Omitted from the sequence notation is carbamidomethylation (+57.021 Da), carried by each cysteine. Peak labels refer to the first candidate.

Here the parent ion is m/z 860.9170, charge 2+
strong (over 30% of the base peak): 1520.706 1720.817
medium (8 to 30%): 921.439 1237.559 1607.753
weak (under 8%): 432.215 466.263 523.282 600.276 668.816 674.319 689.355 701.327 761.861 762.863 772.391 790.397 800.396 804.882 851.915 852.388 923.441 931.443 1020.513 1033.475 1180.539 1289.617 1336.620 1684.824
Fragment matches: 432.22 (y4), 689.36 (y7), 790.40 (y8), 921.44 (y9), 1020.51 (y10), 1180.54 (y11), 1237.56 (y12), 1336.62 (y13), 668.82 (y13++), 1520.71 (y15), 1607.75 (y16), 701.33 (b7), 800.40 (b8), 931.44 (b9), 1289.62 (b13), 772.39 (y8-H2O), 466.26 (b5-H2O), 523.28 (b6-H2O), 851.92 (parent-H2O++), 852.39 (parent-NH3++), 1720.82 (parent), 600.28 (int(PSVGCV))
Best match: LSPSVGCVMTGSIADAR
Probability correct: 0.99
Alternative assignments: none in contention
Modified residues: only the fixed ones | Calculated mass: 1719.8284 Da | Precursor error: -5.2 ppm | Share of listed intensity explained: 95% | Backbone bonds with an ion: 10 of 16 | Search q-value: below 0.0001 | Protein: Proteasome alpha-type subunits domain-containing protein (PDIGIT_LOCUS7254, A0A9W4UE19) | Organism: Periconia digitata | Precursor neutral mass: 1719.819 Da | Residues whose order the peaks leave open: P3-S4, G11-I13, A14-R17

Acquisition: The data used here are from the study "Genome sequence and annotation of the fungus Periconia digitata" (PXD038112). Organism: Periconia digitata. The sample: strain: Y3 (CNCM I-4278); material: mycelium. Proteolysis was carried out with trypsin. The measurements were made on timsTOF Pro.